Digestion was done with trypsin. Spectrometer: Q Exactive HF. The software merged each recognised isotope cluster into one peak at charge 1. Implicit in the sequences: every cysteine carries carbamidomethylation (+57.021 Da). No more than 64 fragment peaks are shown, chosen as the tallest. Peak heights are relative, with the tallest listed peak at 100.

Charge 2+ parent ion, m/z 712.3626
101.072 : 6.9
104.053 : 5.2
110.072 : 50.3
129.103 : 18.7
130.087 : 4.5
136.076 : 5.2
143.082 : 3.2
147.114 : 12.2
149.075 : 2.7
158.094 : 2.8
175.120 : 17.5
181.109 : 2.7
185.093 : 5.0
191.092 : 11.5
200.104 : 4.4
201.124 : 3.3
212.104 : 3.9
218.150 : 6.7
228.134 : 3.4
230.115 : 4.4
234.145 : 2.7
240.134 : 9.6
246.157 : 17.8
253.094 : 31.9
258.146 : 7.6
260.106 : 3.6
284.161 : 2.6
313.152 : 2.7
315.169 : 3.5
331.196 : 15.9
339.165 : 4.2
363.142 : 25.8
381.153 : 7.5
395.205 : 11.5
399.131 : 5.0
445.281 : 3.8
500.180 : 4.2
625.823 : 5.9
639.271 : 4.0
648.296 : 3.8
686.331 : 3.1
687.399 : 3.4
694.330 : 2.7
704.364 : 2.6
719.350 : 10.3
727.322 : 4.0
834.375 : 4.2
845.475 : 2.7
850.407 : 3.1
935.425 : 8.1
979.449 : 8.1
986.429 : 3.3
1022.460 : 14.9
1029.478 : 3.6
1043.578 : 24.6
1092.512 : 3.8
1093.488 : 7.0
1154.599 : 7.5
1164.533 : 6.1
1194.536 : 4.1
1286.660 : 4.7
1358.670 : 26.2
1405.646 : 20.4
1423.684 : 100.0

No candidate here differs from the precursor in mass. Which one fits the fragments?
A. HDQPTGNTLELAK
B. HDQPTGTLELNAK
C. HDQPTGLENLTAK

Candidate B. In terms of matched b and y ions, the counts are 8 for A, 11 for B and 7 for C.

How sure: 0.99
Peak labels: 101.072 (imm(Q)); 110.072 (imm(H)); 129.103 (y1-H2O+); 130.087 (y1-NH3+); 147.114 (y1+); 201.124 (y2-NH3+); 218.150 (y2+); 253.094 (b2+); 315.169 (y3-NH3+); 363.142 (b3-H2O+); 381.153 (b3+); 445.281 (y4+); 687.399 (y6+); 845.475 (y8+); 850.407 (b8+); 979.449 (b9+); 1043.578 (y10+); 1154.599 (y11-NH3+); 1286.660 (y12+)